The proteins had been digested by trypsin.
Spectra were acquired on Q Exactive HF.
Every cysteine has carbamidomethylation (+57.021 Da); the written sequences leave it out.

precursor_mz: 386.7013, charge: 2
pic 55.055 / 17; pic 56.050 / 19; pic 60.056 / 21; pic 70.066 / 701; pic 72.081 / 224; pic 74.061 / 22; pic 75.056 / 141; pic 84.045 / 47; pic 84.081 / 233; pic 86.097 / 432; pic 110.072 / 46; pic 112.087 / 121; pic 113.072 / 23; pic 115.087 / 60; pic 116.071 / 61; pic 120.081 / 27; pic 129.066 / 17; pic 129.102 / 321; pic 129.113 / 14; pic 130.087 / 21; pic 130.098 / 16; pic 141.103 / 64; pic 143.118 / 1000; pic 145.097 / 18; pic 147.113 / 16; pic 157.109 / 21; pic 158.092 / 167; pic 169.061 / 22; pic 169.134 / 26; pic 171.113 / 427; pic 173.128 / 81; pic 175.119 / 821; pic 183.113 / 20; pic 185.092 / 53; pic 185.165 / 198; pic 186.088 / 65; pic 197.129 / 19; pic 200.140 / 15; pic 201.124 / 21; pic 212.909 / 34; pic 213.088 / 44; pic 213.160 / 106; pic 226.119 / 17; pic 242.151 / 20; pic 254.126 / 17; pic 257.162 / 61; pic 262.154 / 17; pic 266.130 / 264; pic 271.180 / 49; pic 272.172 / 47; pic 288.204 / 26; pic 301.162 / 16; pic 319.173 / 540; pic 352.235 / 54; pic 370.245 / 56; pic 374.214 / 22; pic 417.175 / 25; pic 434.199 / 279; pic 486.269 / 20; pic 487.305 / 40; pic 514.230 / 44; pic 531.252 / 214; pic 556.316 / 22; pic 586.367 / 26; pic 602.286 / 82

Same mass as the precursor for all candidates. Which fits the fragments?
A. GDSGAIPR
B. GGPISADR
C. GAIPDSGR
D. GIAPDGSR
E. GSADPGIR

Pick D, GIAPDGSR. Compare the matched b and y ions: 3 for A, 1 for B, 7 for C, 9 for D and 2 for E.

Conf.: 99%
Interpreted peaks: 175.119 [y1+], 262.154 [y2+], 319.173 [y3+], 434.199 [y4+], 531.252 [y5+], 266.130 [y5++], 602.286 [y6+], 171.113 [b2+], 242.151 [b3+], 157.109 [y1-H2O+], 158.092 [y1-NH3+], 301.162 [y3-H2O+], 417.175 [y4-NH3+], 514.230 [y5-NH3+], 143.118 [a2+], 185.092 [int PD-CO], 213.088 [int PD], 70.066 [imm. P], 86.097 [imm. L/I], 112.087 [imm. R-NH3], 129.113 [imm. R]